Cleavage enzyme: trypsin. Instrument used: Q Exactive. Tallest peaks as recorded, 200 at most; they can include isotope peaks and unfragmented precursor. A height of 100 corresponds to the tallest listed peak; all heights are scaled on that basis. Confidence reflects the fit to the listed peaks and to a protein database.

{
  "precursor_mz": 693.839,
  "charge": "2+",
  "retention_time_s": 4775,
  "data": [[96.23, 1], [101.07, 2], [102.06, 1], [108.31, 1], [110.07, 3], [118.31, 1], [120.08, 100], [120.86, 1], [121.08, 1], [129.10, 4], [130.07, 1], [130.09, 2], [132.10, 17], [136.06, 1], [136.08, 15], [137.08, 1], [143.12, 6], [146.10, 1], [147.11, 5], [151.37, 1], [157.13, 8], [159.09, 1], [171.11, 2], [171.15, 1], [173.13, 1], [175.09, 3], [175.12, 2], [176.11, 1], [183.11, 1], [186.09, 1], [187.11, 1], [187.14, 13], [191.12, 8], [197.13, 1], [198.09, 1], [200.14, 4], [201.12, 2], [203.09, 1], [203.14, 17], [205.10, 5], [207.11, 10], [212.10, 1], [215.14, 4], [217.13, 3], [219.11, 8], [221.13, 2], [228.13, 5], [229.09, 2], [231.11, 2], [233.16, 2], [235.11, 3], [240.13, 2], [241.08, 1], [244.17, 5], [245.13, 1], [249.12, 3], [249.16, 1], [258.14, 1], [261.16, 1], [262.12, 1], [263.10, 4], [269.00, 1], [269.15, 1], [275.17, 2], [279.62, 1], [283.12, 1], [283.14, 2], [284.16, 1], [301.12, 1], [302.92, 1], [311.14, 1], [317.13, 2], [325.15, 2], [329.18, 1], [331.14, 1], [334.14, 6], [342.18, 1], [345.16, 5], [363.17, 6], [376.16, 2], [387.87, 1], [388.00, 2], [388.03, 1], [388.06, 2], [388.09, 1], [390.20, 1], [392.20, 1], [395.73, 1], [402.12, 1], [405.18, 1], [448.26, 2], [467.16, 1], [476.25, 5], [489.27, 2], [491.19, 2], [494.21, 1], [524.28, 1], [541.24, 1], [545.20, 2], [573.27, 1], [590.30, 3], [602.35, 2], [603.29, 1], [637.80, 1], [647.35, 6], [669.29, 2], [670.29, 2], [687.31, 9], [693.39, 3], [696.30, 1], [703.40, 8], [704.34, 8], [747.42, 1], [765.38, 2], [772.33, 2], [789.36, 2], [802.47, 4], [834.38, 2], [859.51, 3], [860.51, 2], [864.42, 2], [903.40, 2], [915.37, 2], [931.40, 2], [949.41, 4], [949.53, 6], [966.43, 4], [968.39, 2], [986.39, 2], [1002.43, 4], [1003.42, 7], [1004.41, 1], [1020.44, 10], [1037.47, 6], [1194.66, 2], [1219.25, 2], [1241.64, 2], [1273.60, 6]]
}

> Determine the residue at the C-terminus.
L/I = leucine or isoleucine.

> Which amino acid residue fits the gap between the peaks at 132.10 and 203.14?
Delta = 71.04; match: alanine (A) (residue mass 71.04).

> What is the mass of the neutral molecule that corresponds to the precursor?
With 1.00728 as the proton mass, (m/z − 1.00728) × 2 = 1385.663 Da.

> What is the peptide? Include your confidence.
FTNLNNFDAFAI
Probability correct: 0.99
Also possible: none

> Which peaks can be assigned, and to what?
- 120.08: imm. F
- 132.10: y1
- 203.14: y2
- 1020.44: b9-NH3
- 687.31: b6-NH3
- 191.12: internal AF-CO
- 219.11: internal AF
- 704.34: b6
- 363.17: b3
- 334.14: internal FDA
- 1037.47: b9
- 476.25: b4
- 228.13: internal NL
- 345.16: b3-H2O
- 949.41: b8-NH3
- 263.10: internal FD
- 200.14: internal NL-CO
- 966.43: b8
- 235.11: internal FD-CO
- 249.12: b2
- 590.30: b5
- 834.38: b7-NH3
- 448.26: a4
- 229.09: internal NN
- 221.13: a2
- 231.11: b2-H2O
- 376.16: internal NNF
- 491.19: internal NNFD
- 262.12: internal NF
- 329.18: internal TNL
- 573.27: b5-NH3
- 405.18: internal DAFA
- 342.18: internal NLN
- 121.08: imm. F iso1